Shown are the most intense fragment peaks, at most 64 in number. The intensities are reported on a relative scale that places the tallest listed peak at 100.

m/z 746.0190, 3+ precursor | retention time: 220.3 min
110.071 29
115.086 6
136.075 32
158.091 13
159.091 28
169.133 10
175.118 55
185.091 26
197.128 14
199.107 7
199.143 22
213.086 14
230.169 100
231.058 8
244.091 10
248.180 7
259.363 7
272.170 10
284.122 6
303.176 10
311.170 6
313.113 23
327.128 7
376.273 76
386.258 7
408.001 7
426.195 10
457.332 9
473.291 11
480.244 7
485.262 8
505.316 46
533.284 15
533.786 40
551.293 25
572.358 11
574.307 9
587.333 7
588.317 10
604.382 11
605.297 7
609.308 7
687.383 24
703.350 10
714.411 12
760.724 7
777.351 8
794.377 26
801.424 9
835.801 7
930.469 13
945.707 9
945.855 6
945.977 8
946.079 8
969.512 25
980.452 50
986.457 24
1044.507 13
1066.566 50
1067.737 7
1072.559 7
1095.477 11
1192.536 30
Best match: VK[TMT6plex]DDNENPDWNETFGAR [99%]
Formula: C93[13C]4H143N26[15N]O34; Intensity explained: 41%; Backbone bonds with an ion: 12 of 16; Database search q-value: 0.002; Protein: Uncharacterized protein (CHLRE_16g685573v5, A8JBB0); Location: 44-60; Precursor neutral mass: 2235.035 Da
Ion assignments: y1 (175.12) | y3 (303.18) | y5 (551.29) | y7 (794.38) | y8 (980.45) | y9 (1095.48) | y10 (1192.54) | b2 (457.33) | b3 (572.36) | b4 (687.38) | b5 (801.42) | b6 (930.47) | b7 (1044.51) | y1-NH3 (158.09) | y5-H2O (533.28) | y7-NH3 (777.35) | NPD internal (327.13) | K[TMT6plex]DD internal (588.32) | imm W (159.09) | cleaved tag (230.17)

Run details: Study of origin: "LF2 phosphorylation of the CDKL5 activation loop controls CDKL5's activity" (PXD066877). The sample was sourced from Chlamydomonas reinhardtii. The study asks how the kinase CDKL5 (LF5) is activated by LF2 and how its loss changes cilia in Chlamydomonas. Purified flagella from wild type and lf5 mutant cells, along with CDKL5 mutant and rescued strains, were compared by TMT-labelled proteomics and phosphoproteomics. Each run holds a TMT mix of several strains. Protein digestion was performed with trypsin. Fragmentation: HCD.